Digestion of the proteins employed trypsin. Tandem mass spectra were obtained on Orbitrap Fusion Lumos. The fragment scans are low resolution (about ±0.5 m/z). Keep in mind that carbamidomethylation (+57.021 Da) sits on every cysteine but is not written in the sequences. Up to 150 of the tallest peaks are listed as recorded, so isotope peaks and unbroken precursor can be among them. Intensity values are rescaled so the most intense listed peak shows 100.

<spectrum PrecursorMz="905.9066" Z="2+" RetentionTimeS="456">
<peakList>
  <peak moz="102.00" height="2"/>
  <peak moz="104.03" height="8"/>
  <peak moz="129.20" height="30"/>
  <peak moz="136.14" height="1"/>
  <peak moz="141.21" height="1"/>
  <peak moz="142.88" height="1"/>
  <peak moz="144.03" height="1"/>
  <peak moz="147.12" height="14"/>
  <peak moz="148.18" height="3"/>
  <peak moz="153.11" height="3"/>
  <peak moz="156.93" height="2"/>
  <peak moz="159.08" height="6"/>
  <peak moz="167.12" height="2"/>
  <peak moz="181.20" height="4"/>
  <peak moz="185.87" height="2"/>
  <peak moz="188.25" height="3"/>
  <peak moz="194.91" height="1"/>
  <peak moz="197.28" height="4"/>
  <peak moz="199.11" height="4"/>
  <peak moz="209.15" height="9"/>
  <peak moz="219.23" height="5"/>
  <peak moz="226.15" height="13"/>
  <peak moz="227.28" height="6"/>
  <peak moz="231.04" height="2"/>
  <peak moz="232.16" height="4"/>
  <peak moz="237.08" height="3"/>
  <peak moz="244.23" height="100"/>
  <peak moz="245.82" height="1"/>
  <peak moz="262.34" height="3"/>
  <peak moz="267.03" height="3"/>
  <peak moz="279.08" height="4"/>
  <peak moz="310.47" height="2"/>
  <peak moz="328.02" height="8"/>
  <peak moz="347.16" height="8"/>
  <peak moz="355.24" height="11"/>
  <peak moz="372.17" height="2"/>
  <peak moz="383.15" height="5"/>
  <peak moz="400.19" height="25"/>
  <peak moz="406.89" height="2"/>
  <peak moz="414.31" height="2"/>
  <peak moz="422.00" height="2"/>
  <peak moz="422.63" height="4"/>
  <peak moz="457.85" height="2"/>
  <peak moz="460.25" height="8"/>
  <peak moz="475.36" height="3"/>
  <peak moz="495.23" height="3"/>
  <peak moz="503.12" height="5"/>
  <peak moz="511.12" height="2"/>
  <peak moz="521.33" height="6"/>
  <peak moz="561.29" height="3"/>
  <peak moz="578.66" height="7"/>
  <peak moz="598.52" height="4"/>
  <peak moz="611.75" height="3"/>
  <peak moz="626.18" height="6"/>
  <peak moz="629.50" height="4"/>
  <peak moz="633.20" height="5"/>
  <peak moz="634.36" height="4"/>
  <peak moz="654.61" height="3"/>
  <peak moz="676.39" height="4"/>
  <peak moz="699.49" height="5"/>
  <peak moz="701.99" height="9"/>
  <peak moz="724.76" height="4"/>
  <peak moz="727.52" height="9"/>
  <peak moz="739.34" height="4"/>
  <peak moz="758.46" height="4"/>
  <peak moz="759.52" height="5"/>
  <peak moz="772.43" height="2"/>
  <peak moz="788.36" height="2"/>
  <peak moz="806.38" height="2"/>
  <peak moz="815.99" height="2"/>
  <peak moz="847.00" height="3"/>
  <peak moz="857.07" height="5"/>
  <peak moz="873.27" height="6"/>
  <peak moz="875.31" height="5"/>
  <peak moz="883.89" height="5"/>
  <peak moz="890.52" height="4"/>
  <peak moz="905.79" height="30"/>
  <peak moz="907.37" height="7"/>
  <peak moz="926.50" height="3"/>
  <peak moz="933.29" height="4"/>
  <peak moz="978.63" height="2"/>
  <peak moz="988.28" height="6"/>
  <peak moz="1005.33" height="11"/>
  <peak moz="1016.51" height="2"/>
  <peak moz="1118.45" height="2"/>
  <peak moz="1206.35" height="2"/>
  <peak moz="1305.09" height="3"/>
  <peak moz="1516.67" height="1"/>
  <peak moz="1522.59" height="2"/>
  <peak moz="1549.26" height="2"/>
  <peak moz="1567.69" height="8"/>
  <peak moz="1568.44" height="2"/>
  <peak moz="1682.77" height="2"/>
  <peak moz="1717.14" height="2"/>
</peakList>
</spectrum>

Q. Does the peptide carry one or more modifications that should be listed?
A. No, nothing to report.

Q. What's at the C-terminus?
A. That is lysine (K).

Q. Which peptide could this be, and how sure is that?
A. RGWPETYDMNTSEPK
Confidence: very high

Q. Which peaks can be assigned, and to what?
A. 104.03 imm. M | 129.20 a1 or y1-H2O | 136.14 imm. Y | 147.12 y1 | 159.08 imm. W | 226.15 y2-H2O | 244.23 y2 | 355.24 y3-H2O | 372.17 a3 | 383.15 b3-NH3 | 400.19 b3 | 460.25 y4 | 561.29 y5 | 699.49 a6 | 727.52 b6 | 788.36 y7-H2O | 890.52 b7 | 1005.33 b8 | 1118.45 b9-H2O | 1567.69 b13

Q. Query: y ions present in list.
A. y1, y2, y4 and y5.

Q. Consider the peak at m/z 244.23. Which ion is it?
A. m/z 244.23 is labelled y2, which refers to the last 2 residues (PK), charge 1+.